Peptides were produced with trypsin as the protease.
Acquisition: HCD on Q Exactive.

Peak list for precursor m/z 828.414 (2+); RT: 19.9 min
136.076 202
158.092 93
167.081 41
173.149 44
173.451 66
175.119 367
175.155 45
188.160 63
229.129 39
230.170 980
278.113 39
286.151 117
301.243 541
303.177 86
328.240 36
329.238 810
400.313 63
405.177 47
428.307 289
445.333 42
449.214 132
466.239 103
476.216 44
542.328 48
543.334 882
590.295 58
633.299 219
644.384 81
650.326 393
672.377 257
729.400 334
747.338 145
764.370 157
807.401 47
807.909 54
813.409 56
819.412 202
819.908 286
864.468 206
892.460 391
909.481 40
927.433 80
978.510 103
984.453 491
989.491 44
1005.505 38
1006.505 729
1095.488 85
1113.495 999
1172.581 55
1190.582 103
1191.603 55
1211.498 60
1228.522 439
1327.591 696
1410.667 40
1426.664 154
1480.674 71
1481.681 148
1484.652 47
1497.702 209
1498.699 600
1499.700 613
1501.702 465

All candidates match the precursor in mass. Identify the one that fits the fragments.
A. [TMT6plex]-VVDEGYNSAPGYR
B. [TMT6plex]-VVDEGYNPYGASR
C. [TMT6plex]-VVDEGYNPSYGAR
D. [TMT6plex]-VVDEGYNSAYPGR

C, i.e. [TMT6plex]-VVDEGYNPSYGAR. b and y ions matched in the spectrum: 15 for A, 15 for B, 19 for C and 15 for D.

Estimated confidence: 99%
Matched peaks: 175.119: y1, 303.177: y3, 466.239: y4, 650.326: y6, 764.370: y7, 927.433: y8, 984.453: y9, 1113.495: y10, 1228.522: y11, 1327.591: y12, 329.238: b1, 428.307: b2, 543.334: b3, 672.377: b4, 729.400: b5, 892.460: b6, 1006.505: b7, 1190.582: b9, 1410.667: b11, 158.092: y1-NH3, 229.129: y2-NH3, 286.151: y3-NH3, 449.214: y4-NH3, 633.299: y6-NH3, 747.338: y7-NH3, 1095.488: y10-H2O, 1211.498: y11-NH3, 1172.581: b9-H2O, 301.243: a1, 400.313: a2, 644.384: a4, 864.468: a6, 978.510: a7, 819.412: parent-H2O(2+), 819.908: parent-NH3(2+), 278.113: internal YN, 405.177: internal PSYG, 476.216: internal PSYGA, 136.076: imm. Y, 230.170: whole tag